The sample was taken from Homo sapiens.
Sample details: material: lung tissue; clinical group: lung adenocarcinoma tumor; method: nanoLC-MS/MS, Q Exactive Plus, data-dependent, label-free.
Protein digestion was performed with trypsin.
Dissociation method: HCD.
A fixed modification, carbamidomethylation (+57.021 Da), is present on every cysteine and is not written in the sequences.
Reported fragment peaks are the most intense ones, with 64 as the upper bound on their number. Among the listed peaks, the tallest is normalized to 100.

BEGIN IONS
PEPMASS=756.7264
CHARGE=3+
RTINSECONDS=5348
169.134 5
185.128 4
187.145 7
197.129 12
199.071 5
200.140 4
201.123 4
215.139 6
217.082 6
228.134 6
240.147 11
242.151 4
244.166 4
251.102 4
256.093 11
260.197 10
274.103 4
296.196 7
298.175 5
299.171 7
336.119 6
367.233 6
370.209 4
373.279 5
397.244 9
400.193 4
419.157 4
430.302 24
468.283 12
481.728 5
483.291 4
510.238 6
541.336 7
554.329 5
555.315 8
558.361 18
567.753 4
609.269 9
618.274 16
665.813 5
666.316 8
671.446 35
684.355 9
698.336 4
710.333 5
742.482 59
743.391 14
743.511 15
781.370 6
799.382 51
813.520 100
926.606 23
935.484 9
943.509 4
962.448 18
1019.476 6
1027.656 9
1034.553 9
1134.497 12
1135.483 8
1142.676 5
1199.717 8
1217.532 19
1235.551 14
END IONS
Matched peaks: 260.197 y2; 373.279 y3; 187.145 y3^2+; 430.302 y4; 558.361 y5; 671.446 y6; 742.482 y7; 813.520 y8; 926.606 y9; 1027.656 y10; 1142.676 y11; 541.336 y5-17; 185.128 LA internal; 197.129 TL-18 internal; 199.071 SE-18 internal; 215.139 TL internal; 217.082 SE internal; 242.151 IQ internal; 256.093 GDT-18 internal; 274.103 GDT internal; 299.171 IQG internal; 336.119 DYG internal; 370.209 AIQG internal
Candidates:
* (+43.01)-M(+15.99)TLVASEDYGDTLAAIQGLLK [0.90]
Mods: carbamylation on the N-terminus and oxidation on M1
Share of listed intensity explained: 50%
Bonds covered: 10 of 20
Protein match: Spectrin alpha chain, non-erythrocytic 1 (SPTAN1, Q13813)
Organism: Homo sapiens